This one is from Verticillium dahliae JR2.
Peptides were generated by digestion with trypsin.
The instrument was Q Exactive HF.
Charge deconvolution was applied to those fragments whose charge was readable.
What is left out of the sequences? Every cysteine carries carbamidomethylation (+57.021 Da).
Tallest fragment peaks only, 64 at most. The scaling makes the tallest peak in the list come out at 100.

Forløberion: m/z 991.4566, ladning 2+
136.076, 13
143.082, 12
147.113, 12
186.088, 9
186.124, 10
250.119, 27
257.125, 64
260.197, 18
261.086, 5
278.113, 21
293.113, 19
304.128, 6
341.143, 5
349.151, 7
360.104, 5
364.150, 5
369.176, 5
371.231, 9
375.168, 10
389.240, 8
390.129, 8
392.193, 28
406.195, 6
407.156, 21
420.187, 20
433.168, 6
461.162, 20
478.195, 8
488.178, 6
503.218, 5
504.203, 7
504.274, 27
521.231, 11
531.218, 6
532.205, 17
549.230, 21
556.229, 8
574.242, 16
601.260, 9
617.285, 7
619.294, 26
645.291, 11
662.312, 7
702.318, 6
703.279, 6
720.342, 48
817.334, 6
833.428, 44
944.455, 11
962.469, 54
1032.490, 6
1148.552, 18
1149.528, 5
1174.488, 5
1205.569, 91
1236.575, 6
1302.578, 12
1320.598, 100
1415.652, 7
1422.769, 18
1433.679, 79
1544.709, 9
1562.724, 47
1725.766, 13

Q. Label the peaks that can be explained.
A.
- 136.076: imm(Y)
- 143.082: b(2)
- 147.113: y(1)
- 186.088: AN internal
- 250.119: NY-CO internal
- 257.125: b(3)
- 260.197: y(2)
- 278.113: NY internal
- 293.113: YE internal
- 349.151: ANY internal
- 360.104: DDE internal
- 371.231: y(3)-H2O
- 389.240: y(3)
- 392.193: a(4)
- 406.195: YEL internal
- 407.156: NYE internal
- 420.187: b(4)
- 478.195: ANYE internal
- 488.178: DGWE internal
- 531.218: b(5)-H2O
- 532.205: b(5)-NH3
- 549.230: b(5)
- 619.294: y(5)
- 645.291: b(6)-NH3
- 662.312: b(6)
- 720.342: y(6)
- 817.334: b(8)-NH3
- 833.428: y(7)
- 944.455: y(8)-H2O
- 962.469: y(8)
- 1148.552: y(9)
- 1205.569: y(10)
- 1302.578: y(11)-H2O
- 1320.598: y(11)
- 1433.679: y(12)
- 1544.709: y(13)-H2O
- 1562.724: y(13)

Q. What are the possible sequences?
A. AANYELDGWELTDDEIK, 0.99

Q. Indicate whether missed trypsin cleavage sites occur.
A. Missed cleavages: none.

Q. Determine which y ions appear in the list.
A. y1, y2, y3, y5, y6, y7, y8, y9, y10, y11, y12 and y13.

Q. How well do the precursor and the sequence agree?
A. The theoretical value, m/z 991.4549, yields a relative error of +1.7 ppm.

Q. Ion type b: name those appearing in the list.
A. b2, b3, b4, b5 and b6.